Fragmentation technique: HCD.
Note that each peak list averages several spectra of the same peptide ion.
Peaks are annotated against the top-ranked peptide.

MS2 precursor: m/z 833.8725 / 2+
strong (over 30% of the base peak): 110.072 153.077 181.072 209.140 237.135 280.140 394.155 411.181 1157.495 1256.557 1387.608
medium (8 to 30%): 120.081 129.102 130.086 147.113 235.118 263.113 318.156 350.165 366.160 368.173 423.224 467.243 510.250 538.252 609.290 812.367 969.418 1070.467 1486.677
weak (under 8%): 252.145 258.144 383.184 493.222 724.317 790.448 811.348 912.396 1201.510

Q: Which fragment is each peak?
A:
147.113 → y1 +K
423.224 → y3 +FE
538.252 → y4 +D
609.290 → y5 +A
724.317 → y6 +D
811.348 → y7 +S
912.396 → y8 +T
969.418 → y9 +G
1070.467 → y10 +T
1157.495 → y11 +S
1256.557 → y12 +V
1387.608 → y13 +M
1486.677 → y14 +V
181.072 → b1 +(carb)-H
280.140 → b2 +V
411.181 → b3 +M
510.250 → b4 +V
129.102 → y1-H2O
130.086 → y1-NH3
258.144 → y2-H2O
153.077 → a1
252.145 → a2
383.184 → a3
110.072 → imm H
120.081 → imm F

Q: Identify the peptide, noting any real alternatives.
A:
  (carb)-HVMVSTGTSDADFEK | 99%

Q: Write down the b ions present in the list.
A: b1, b2, b3 and b4.

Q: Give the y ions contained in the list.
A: y1, y3, y4, y5, y6, y7, y8, y9, y10, y11, y12, y13 and y14.

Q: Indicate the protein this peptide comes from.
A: GMP reductase (guaC, P60560), residues 98 to 112.

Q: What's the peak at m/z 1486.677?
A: m/z 1486.677 is labelled y14, which refers to the last 14 residues (VMVSTGTSDADFEK), charge 1+.